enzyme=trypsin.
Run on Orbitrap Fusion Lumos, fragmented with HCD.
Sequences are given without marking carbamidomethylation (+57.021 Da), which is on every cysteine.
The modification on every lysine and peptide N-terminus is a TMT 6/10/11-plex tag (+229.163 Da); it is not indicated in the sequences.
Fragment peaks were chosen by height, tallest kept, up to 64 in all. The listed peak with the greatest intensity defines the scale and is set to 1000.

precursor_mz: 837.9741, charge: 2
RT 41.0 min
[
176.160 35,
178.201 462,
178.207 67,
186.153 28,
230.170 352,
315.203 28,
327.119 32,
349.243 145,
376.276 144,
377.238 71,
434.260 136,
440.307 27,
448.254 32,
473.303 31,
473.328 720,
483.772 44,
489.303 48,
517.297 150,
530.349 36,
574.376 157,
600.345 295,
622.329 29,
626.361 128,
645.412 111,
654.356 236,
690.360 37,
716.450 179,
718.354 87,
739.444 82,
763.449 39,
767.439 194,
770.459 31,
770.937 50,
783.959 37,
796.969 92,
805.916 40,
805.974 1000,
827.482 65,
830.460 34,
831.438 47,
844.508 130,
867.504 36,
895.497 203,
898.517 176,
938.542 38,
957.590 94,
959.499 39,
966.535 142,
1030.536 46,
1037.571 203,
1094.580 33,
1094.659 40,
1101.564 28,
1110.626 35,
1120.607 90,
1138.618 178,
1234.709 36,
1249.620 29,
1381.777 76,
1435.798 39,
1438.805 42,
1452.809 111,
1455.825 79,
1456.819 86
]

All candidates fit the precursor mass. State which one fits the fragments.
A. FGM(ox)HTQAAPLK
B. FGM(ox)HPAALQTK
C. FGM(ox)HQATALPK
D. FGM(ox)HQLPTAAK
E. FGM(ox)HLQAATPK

E: FGM(ox)HLQAATPK.

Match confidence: 99%
Interpreted peaks: 230.170: whole tag; 349.243: a1; 376.276: y1; 377.238: b1; 434.260: b2; 473.328: y2; 517.297: b3-CH4SO; 574.376: y3; 645.412: y4; 654.356: b4-CH4SO; 690.360: a4; 716.450: y5; 718.354: b4; 767.439: b5-CH4SO; 805.974: p-CH4SO²⁺; 827.482: y6-NH3; 831.438: b5; 844.508: y6; 895.497: b6-CH4SO; 957.590: y7; 959.499: b6; 966.535: b7-CH4SO; 1030.536: b7; 1037.571: b8-CH4SO; 1094.659: y8; 1101.564: b8; 1138.618: b9-CH4SO; 1234.709: y10-CH4SO